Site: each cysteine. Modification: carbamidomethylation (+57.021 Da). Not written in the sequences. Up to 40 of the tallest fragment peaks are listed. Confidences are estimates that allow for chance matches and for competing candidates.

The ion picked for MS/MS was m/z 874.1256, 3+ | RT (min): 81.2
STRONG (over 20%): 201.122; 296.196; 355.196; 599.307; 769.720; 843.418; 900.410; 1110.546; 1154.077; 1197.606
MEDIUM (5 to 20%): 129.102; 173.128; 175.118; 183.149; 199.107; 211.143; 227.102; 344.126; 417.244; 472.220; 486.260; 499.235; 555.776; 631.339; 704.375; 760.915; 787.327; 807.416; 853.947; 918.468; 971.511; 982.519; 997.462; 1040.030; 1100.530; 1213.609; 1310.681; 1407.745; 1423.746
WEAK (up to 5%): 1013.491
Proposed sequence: ISIPMDKEGEIPIPEKPDVDLER, very strong, 99%
Mods: none
Precursor error: +3.2 ppm
Share of listed intensity explained: 84%
Backbone bonds with an ion: 14 of 22
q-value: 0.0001
Precursor neutral mass: 2619.355 Da
Residues whose order the peaks leave open: I1-S2, P4-M5, G9-E10, P12-I13, P14-E15, P17-D18, V19-D20, L21-E22
Fragment assignments:
175.118	y(1)
417.244	y(3)
631.339	y(5)
843.418	y(7)
971.511	y(8)
486.260	y(8)²⁺
1197.606	y(10)
599.307	y(10)²⁺
1407.745	y(12)
704.375	y(12)²⁺
853.947	y(15)²⁺
918.468	y(16)²⁺
982.519	y(17)²⁺
1040.030	y(18)²⁺
1154.077	y(20)²⁺
769.720	y(20)³⁺
807.416	y(21)³⁺
201.122	b(2)
1100.530	b(10)
1213.609	b(11)
1423.746	b(13)
296.196	b(3)-H2O
173.128	a(2)
1310.681	prec²⁺
183.149	internal IP-CO
199.107	internal PE-CO
211.143	internal IP
227.102	internal PE
344.126	internal PMD
355.196	internal PEK
472.220	internal PMDK

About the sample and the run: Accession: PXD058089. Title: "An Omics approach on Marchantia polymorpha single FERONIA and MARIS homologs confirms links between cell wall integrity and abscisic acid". The origin of the sample is Marchantia polymorpha. The sample: run type: fraction series; material: thallus with rhizoids; pooled conditions: Tak-1, Tak-2, Mpfer-1, Mpmri-1; extract: strong cation exchange fractionation; fraction: SCX fraction 7. The sample was digested using trypsin. Setup: Q Exactive Plus, HCD.